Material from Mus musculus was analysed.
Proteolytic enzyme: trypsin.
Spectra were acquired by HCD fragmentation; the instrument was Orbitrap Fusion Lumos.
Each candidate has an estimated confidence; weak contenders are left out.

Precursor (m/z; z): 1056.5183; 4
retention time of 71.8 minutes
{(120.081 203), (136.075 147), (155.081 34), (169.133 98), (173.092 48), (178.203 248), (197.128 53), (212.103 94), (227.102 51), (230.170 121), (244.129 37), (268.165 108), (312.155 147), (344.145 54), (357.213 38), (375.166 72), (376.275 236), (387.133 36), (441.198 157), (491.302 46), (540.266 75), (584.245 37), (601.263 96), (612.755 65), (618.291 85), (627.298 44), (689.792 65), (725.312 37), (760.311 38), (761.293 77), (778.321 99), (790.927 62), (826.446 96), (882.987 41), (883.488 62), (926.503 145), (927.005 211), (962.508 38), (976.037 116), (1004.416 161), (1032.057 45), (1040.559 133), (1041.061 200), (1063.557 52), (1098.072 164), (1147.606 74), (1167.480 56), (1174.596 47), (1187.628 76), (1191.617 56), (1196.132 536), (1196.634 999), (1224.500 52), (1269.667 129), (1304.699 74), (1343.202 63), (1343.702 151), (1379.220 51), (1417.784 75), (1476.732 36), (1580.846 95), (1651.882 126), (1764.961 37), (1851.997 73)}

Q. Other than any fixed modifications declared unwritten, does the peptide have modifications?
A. Yes, record oxidation on M6, carbamidomethylation on C7 and a TMT 6/10/11-plex tag on K36.

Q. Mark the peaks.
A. 376.275: y1 +K[TMT6plex], 491.302: y2 +D, 962.508: y6, 1063.557: y7 +T, 1191.617: y8 +Q, 1304.699: y9 +L, 1417.784: y10 +L, 1580.846: y11 +Y, 790.927: y11²⁺, 1651.882: y12 +A, 826.446: y12²⁺, 1764.961: y13 +I, 882.987: y13²⁺, 1851.997: y14 +S, 926.503: y14²⁺, 976.037: y15²⁺ +V, 1040.559: y16²⁺ +E, 1098.072: y17²⁺ +D, 1147.606: y18²⁺ +V, 1196.132: y19²⁺ +P, 1269.667: y20²⁺ +F, 1343.202: y21²⁺ +F, 173.092: b2 +AT, 357.213: b4 +IA, 618.291: b6 +NM[Oxidation], 778.321: b7 +C[Carbamidomethyl], 1004.416: b9 +PE, 1167.480: b10 +Y, 1224.500: b11 +G, 1174.596: y8-NH3, 1187.628: y19-NH3²⁺, 155.081: b2-H2O, 268.165: b3-H2O, 601.263: b6-NH3, 760.311: b7-H2O, 761.293: b7-NH3, 169.133: int PV-CO, 197.128: int PV, 227.102: int PE, 244.129: int ATA, 312.155: int PVD, 344.145: int VDE, 387.133: int C[Carbamidomethyl]PE, 441.198: int PVDE, 540.266: int PVDEV, 627.298: int PVDEVS, 120.081: immonium F, 136.075: immonium Y, 230.170: tag ion, 883.488: y13²⁺ M+1, 927.005: y14²⁺ M+1, 1041.061: y16²⁺ M+1, 1196.634: y19²⁺ M+1, 1343.702: y21²⁺ M+1

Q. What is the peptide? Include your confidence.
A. ATIANM[Oxidation]C[Carbamidomethyl]PEYGATAAFFPVDEVSIAYLLQTGREEDK[TMT6plex] (secure)